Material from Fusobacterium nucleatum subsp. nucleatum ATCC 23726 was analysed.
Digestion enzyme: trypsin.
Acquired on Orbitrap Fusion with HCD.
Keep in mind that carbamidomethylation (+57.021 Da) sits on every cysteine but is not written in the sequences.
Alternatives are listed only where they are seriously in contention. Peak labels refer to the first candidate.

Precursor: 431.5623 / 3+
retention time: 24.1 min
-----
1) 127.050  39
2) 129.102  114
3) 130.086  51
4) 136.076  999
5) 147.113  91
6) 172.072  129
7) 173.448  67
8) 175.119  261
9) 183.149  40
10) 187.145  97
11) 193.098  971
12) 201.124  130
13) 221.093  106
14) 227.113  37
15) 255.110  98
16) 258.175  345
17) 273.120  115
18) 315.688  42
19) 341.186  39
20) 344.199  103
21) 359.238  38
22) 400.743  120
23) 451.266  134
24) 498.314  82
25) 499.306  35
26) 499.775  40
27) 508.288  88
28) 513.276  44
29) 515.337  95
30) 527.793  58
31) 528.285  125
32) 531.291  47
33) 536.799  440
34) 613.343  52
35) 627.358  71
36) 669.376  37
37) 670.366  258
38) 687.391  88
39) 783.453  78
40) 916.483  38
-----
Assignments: 175.12: y1; 515.34: y4; 258.18: y4^2; 315.69: y5^2; 687.39: y6; 344.20: y6^2; 400.74: y7^2; 451.27: y8^2; 508.29: y9^2; 536.80: y10^2; 221.09: b2; 498.31: y4-NH3; 613.34: y5-NH3; 670.37: y6-NH3; 783.45: y7-NH3; 499.78: y9-NH3^2; 527.79: y10-H2O^2; 528.29: y10-NH3^2; 193.10: a2; 172.07: internal GN; 255.11: internal GNT-H2O; 273.12: internal GNT; 136.08: immonium Y
Suggested sequence: GYGNTLGN[Deamidated]ALRR, 0.99
Molecular formula: C54H89N19O18
Backbone bonds with an ion: 8 of 11
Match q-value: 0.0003
From protein: DNA-directed RNA polymerase subunit alpha (rpoA, Q8RE44)
Residues: 33-44
Organism: Fusobacterium nucleatum
Neutral mass: 1291.665 Da